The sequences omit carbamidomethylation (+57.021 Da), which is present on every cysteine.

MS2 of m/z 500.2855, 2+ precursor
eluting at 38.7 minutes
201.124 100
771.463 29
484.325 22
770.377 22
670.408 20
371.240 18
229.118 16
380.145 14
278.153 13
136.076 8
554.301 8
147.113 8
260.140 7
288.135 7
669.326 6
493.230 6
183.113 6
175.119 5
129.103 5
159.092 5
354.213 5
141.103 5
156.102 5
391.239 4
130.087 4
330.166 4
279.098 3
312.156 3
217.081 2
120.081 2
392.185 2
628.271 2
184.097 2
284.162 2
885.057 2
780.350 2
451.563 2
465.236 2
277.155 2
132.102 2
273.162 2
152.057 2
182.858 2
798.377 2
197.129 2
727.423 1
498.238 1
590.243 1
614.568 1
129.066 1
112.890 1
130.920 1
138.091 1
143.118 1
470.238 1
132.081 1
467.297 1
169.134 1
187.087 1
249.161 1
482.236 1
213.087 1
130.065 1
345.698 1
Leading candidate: DITWLPVR 99%
Mods: none
Chemical formula: C47H74N12O12
Theoretical neutral mass: 998.5549 Da
Precursor error: +1.5 ppm
Cleavages seen: 5 of 7
Precursor neutral mass: 998.556 Da
Order not fixed by the main ion series: D1-I2, P6-V7
Interpreted peaks: 159.092 = imm(W); 169.134 = internal PV-CO; 175.119 = y1; 197.129 = internal PV; 201.124 = a2; 229.118 = b2; 260.140 = internal TW-CO; 288.135 = internal TW; 312.156 = b3-H2O; 330.166 = b3; 354.213 = y3-NH3; 371.240 = y3; 467.297 = y4-NH3; 484.325 = y4; 498.238 = b4-H2O; 670.408 = y5

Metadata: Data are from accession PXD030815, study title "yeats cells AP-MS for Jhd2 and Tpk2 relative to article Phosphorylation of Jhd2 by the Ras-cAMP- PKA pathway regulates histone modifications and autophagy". Organism: Saccharomyces cerevisiae. The study asks how glucose availability, via the Ras-cAMP-PKA pathway, regulates histone H3K4 trimethylation through phosphorylation of the demethylase Jhd2 by the PKA subunit Tpk2. Affinity purification-mass spectrometry of tagged Jhd2 and Tpk2 from yeast was used to find interacting proteins and to map Jhd2 phosphorylation sites (S321, S340). The sample: material: affinity-purified protein complexes from cell lysate; medium: YPD rich medium; time: grown to OD600 1.0; extract: anti-FLAG or IgG bead affinity purification, on-bead trypsin digest. Protease used: trypsin. Fragmentation was carried out by HCD, with Q Exactive HF as the instrument.